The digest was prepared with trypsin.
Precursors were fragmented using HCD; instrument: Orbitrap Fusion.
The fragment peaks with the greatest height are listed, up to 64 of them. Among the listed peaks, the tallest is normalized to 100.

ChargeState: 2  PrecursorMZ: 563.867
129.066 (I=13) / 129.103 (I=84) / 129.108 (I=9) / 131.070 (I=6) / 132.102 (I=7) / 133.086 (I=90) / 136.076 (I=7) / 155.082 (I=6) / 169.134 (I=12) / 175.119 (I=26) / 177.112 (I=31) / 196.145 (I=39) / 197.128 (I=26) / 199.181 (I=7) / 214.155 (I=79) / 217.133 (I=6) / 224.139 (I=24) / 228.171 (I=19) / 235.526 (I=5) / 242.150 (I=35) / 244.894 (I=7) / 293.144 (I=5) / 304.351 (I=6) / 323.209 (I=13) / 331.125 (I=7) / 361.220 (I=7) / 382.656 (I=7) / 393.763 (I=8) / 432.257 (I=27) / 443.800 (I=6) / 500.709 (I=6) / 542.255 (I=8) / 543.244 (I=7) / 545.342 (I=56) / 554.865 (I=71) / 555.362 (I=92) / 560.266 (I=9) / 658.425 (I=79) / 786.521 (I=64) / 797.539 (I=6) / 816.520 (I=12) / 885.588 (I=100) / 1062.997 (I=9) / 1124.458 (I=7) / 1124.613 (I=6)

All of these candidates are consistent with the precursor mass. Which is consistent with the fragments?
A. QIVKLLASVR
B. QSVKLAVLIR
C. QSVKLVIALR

Answer: A

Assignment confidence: near certain
Fragment annotation: y8 885.588, precursor-NH3^2 555.362, y6 658.425, a2 214.155, precursor-H2O^2 554.865, y7 786.521, y5 545.342, b2 242.150, y4 432.257, y1 175.119, b2-H2O 224.139, int. VK 228.171, b3-H2O 323.209, y7^2 393.763, y3 361.220